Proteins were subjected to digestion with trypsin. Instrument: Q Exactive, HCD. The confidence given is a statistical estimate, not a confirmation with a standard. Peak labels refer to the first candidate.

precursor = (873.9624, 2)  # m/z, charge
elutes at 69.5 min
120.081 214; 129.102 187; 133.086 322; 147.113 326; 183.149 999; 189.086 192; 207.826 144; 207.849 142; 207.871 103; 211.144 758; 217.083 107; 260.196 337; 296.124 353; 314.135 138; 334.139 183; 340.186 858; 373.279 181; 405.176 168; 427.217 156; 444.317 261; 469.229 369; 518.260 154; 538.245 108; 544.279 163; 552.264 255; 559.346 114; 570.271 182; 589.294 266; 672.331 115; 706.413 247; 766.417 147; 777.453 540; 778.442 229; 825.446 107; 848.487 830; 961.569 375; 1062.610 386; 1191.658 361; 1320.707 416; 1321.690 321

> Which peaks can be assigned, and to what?
m/z 147.11: y1+ +K
m/z 260.20: y2+ +I
m/z 373.28: y3+ +L
m/z 444.32: y4+ +A
m/z 559.35: y5+ +D
m/z 706.41: y6+ +F
m/z 777.45: y7+ +A
m/z 848.49: y8+ +A
m/z 961.57: y9+ +L
m/z 1062.61: y10+ +T
m/z 1191.66: y11+ +E
m/z 1320.71: y12+ +E
m/z 217.08: b2+ +DT
m/z 314.14: b3+ +P
m/z 427.22: b4+ +L
m/z 129.10: y1-H2O+
m/z 296.12: b3-H2O+
m/z 538.25: b5-H2O+
m/z 189.09: a2+
m/z 183.15: internal PL-CO
m/z 211.14: internal PL
m/z 334.14: internal AFD
m/z 340.19: internal PLE
m/z 405.18: internal AAFD
m/z 469.23: internal PLEE
m/z 120.08: imm F

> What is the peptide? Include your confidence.
DTPLEETLAAFDALIK (confidence 0.99)

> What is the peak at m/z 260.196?
That peak, m/z 260.196, is y2+: the last 2 residues (IK), charge 1+.

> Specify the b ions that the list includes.
b2, b3 and b4.